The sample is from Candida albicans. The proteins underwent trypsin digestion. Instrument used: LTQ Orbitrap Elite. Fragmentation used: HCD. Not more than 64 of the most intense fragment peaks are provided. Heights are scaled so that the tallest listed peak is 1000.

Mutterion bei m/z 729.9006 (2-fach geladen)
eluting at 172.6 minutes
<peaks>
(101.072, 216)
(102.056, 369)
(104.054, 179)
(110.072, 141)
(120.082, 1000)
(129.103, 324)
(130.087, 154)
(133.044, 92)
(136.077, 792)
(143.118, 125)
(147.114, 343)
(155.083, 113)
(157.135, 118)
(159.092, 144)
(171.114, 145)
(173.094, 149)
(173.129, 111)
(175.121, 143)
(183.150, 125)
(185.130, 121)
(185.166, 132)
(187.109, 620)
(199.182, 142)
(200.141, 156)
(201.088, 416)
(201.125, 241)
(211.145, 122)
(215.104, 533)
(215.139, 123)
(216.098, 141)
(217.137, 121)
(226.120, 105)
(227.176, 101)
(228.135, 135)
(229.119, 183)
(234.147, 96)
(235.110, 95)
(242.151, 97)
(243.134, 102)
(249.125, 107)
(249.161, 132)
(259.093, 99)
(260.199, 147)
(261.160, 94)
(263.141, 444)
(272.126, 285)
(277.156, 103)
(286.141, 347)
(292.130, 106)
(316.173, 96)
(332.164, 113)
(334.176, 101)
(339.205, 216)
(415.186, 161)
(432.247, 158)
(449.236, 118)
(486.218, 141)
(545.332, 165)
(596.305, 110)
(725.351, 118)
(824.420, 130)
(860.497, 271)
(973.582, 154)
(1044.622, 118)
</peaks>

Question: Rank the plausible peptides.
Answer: {"DVAEAIMAILGDLK": "99%"}

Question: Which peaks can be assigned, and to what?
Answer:
m/z 147.114: y1
m/z 260.199: y2
m/z 432.247: y4
m/z 545.332: y5
m/z 860.497: y8
m/z 973.582: y9
m/z 1044.622: y10
m/z 215.104: b2
m/z 286.141: b3
m/z 415.186: b4
m/z 486.218: b5
m/z 129.103: y1-H2O
m/z 130.087: y1-NH3
m/z 187.109: a2
m/z 272.126: internal AEA
m/z 316.173: internal AIM
m/z 102.056: imm(E)
m/z 104.054: imm(M)

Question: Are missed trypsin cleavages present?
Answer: No missed cleavages.

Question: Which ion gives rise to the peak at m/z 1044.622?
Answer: The annotation at m/z 1044.622 is y10, which stands for the last 10 residues (AIMAILGDLK), charge 1+.